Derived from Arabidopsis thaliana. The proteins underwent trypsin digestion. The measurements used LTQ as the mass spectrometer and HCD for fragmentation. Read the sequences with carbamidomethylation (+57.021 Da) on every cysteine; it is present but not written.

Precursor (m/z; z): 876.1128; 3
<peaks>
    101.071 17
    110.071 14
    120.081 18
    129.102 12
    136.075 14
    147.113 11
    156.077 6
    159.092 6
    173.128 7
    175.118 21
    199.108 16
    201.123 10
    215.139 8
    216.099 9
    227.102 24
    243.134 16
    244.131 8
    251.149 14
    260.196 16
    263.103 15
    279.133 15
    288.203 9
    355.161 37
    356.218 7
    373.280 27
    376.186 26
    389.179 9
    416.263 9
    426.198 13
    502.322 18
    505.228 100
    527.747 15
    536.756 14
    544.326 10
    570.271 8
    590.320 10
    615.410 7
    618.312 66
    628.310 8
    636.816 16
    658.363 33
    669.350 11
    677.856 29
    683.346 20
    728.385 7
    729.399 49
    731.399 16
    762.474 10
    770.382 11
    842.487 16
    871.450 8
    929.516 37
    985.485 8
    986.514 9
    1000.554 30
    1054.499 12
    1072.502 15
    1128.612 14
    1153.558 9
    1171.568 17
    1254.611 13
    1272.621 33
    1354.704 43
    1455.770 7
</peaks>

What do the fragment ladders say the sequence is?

With m/z 876.1128 and charge 3+, the precursor has a neutral mass of 2625.317 Da.

y-ion ladder, read starting at the C-terminus, from H2O plus a proton (19.018):
y1 175.118: +156.100 = R
y2 288.203: +113.085 = L/I
y3 416.263: +128.060 = Q
y4 544.326: +128.063 = Q
y5 658.363: +114.037 = N
y6 729.399: +71.036 = A
y7 842.487: +113.088 = L/I
y8 929.516: +87.029 = S
y9 1000.554: +71.038 = A
y10 1128.612: +128.058 = Q
y12 1354.704: +226.092 = a mass that would fit E + P
y13 1455.770: +101.066 = T
Taking the last y ion from MH+ leaves 1170.55 = a gap that this step does not resolve

Here is the b series, read from the N-terminus and starting from a proton (1.007):
b2 251.149: +250.142 = a mass that would fit H + L/I
b? 570.271: +319.122 = a gap that this step does not resolve
b? 683.346: +113.075 = L/I
b? 770.382: +87.036 = S
b? 985.485: +215.103 = a mass that would fit N + T, or Q + S
b? 1072.502: +87.017 = S
b? 1171.568: +99.066 = V
b? 1272.621: +101.053 = T

What the steps support is [250.142][319.122]LS[215.103]SVT[226.092]QASLANQQLR; they leave the rest open. L is written for L/I.

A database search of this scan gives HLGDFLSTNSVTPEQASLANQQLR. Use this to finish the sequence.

Gap 250.142 -> HL (250.143)
Gap 319.122 -> GDF (319.117)
Gap 215.103 -> TN (215.091)
Gap 226.092 -> PE (226.095)
Total: 2625.315 Da calculated, 2625.317 Da from the precursor.

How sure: 99%
Assignments: 729.399 is y6, 1354.704 is y12, 929.516 is y8, 355.161 is internal PEQ, 658.363 is y5, 1272.621 is b12, 1000.554 is y9, 677.856 is y12^2, 376.186 is internal DFL, 227.102 is internal PE, 175.118 is y1, 683.346 is b6, 120.081 is Imm-F, 1171.568 is b11, 101.071 is Imm-Q, 199.108 is internal TP, 842.487 is y7, 636.816 is b12^2, 527.747 is b10-H2O^2, 263.103 is internal DF, 1072.502 is b10, 251.149 is b2, 1128.612 is y10, 536.756 is b10^2, 110.071 is Imm-H, 426.198 is internal PEQA, 1254.611 is b12-H2O, 1054.499 is b10-H2O, 669.350 is y12-NH3^2, 770.382 is b7, 201.123 is internal LS, 544.326 is y4, 216.099 is internal TN, 288.203 is y2, 1153.558 is b11-H2O, 416.263 is y3, 570.271 is b5, 985.485 is b9, 628.310 is b12-NH3^2, 728.385 is y13^2, 1455.770 is y13, 173.128 is internal LS-CO